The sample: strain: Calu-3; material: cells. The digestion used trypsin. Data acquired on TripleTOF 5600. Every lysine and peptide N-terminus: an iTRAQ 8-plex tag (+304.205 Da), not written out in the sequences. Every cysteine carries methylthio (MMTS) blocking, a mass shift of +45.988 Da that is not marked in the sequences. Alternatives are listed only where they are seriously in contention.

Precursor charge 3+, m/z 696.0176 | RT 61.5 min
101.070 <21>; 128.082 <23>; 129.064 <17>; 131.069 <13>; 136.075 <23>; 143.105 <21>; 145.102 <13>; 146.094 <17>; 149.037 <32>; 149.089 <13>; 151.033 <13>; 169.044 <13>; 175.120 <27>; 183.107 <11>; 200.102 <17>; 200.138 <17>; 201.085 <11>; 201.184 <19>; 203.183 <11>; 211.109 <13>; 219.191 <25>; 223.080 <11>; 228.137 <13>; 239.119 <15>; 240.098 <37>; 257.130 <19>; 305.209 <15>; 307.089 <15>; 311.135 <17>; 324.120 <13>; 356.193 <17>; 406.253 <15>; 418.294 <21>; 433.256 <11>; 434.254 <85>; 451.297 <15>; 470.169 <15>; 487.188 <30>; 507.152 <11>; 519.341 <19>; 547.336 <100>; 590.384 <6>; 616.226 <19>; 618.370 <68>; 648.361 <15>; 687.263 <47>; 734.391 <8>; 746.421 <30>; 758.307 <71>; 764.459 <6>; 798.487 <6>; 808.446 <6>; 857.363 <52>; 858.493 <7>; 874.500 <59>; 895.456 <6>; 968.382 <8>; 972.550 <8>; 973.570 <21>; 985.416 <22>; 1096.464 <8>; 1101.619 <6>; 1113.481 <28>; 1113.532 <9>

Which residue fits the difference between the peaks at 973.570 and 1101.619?
The spacing of 128.049 matches glutamine (Q), whose residue mass is 128.059.

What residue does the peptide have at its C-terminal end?
That is arginine (R).

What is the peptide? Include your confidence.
{"ELAQQVQQVAAEYCR": "99%"}

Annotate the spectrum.
547.336  b(2)
434.254  b(1)
758.307  y(6)
618.370  b(3)
874.500  b(5)
857.363  y(7)
687.263  y(5)
746.421  b(4)
487.188  y(3)
1113.481  y(9)
175.120  y(1)
136.075  immonium Y
985.416  y(8)
101.070  immonium Q
973.570  b(6)
616.226  y(4)
519.341  a(2)
200.102  int AQ
200.138  int QV-28
356.193  int QQV
406.253  a(1)
307.089  y(2)-17
228.137  int QV
324.120  y(2)
968.382  y(8)-17
1096.464  y(9)-17
590.384  a(3)
1101.619  b(7)

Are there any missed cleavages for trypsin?
Count: 0.

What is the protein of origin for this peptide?
Probable ATP-dependent RNA helicase DDX5 (DDX5, P17844), residues 178 to 192.

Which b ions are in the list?
b1, b2, b3, b4, b5, b6 and b7.